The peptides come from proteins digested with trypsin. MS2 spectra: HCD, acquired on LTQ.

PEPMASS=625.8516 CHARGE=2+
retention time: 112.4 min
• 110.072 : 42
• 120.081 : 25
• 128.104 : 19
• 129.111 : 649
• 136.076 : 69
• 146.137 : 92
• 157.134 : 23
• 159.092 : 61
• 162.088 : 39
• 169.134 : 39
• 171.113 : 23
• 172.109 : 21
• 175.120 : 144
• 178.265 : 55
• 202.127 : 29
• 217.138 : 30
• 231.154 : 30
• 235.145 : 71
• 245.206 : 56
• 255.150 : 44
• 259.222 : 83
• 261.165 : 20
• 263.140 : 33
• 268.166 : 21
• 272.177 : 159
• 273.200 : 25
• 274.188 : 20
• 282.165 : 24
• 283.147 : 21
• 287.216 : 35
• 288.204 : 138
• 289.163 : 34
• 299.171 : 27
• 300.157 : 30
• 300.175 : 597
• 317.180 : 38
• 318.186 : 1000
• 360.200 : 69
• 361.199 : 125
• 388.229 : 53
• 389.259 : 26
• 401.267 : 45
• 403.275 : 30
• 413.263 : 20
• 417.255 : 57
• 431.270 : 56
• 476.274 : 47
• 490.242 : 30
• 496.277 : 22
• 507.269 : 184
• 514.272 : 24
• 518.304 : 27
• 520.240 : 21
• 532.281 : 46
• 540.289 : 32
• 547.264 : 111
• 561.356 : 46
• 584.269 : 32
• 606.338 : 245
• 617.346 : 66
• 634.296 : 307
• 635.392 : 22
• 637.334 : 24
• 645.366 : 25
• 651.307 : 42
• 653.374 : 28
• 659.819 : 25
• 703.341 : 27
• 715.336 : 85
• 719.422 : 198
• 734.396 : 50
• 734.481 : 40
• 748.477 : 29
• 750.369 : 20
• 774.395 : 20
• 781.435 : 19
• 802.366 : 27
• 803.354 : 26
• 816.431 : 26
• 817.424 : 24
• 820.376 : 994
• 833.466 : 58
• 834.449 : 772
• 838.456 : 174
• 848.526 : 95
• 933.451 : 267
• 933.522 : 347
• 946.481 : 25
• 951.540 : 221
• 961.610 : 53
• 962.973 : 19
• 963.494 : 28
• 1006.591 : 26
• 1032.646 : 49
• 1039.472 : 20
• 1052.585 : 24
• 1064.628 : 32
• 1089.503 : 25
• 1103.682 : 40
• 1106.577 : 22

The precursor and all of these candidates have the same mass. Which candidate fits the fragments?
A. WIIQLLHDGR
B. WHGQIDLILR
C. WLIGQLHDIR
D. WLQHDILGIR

WLIGQLHDIR, candidate C. Matched b and y ions: 6 for A, 4 for B, 10 for C and 7 for D.

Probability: 0.99
Marked peaks:
ion	m/z
y5-18(2+)	318.186
b2	300.175
y8-18	933.522
y8	951.540
y7	838.456
a2	272.177
y1	175.120
y2	288.204
precursor-17(2+)	617.346
W immonium	159.092
y8(2+)	476.274
H immonium	110.072
y9	1064.628
y4	540.289
y5	653.374
IGQ internal	299.171
b8-17	946.481
y6	781.435